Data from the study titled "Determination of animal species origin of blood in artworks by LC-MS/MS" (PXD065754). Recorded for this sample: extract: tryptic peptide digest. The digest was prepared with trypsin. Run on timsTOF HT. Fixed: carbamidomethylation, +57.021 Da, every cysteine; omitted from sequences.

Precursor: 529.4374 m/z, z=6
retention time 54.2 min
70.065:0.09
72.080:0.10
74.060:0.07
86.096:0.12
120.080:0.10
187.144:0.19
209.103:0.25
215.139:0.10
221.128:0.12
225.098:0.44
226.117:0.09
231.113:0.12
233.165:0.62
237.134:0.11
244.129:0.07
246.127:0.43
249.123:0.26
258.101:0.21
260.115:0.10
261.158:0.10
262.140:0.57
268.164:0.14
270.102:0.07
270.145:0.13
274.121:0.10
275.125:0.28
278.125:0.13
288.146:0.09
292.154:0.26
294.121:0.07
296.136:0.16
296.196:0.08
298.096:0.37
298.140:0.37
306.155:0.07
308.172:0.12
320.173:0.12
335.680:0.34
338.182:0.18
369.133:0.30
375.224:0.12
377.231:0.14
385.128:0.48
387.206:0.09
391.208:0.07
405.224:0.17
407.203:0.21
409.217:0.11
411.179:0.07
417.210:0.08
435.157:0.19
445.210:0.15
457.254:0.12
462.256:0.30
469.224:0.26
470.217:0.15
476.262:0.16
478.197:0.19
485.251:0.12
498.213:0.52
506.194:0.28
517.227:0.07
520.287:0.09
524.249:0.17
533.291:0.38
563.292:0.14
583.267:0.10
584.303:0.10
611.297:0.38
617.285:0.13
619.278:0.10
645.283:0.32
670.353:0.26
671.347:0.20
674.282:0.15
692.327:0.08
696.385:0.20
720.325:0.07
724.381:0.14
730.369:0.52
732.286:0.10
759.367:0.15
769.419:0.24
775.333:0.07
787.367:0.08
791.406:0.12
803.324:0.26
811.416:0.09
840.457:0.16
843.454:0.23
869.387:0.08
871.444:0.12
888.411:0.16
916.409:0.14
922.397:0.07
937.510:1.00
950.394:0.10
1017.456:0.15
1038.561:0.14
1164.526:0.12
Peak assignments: 74.060 = y1++ | 262.140 = y2 | 375.224 = y3 | 462.256 = y4 | 533.291 = y5 | 670.353 = y6 | 335.680 = y6++ | 769.419 = y7 | 840.457 = y8 | 937.510 = y9 | 1038.561 = y10 | 261.158 = b2 | 485.251 = b4 | 645.283 = b5 | 871.444 = b7 | 244.129 = y2-H2O | 233.165 = a2 | 457.254 = a4 | 617.285 = a5 | 843.454 = a7 | 268.164 = internal-PAV | 270.145 = internal-TPA | 278.125 = internal-HAS-H2O | 296.136 = internal-HAS | 298.140 = internal-PAE | 306.155 = internal-HPA | 308.172 = internal-AVH | 320.173 = internal-LSH-H2O | 338.182 = internal-LSH | 369.133 = internal-ACH | 385.128 = internal-SHC | 387.206 = internal-CLL | 405.224 = internal-PAVH | 409.217 = internal-HASL | 411.179 = internal-HCL | 417.210 = internal-FTPA | 435.157 = internal-CHH | 445.210 = internal-PAEF | 476.262 = internal-PAVHA | 498.213 = internal-LSHC | 506.194 = internal-ACHH | 563.292 = internal-PAVHAS | 70.065 = immonium P | 72.080 = immonium V | 86.096 = immonium L/I | 120.080 = immonium F
Best candidate: FLSHCLLVTLACHHPAEFTPAVHASLDK
Reliability: 99%
Mods: only the fixed ones
Formula: C143H219N39O39S2
Error: +0.4 ppm
Matched intensity: 53%
Residues whose order the peaks leave open: F1-L2, S3-H4, V8-F18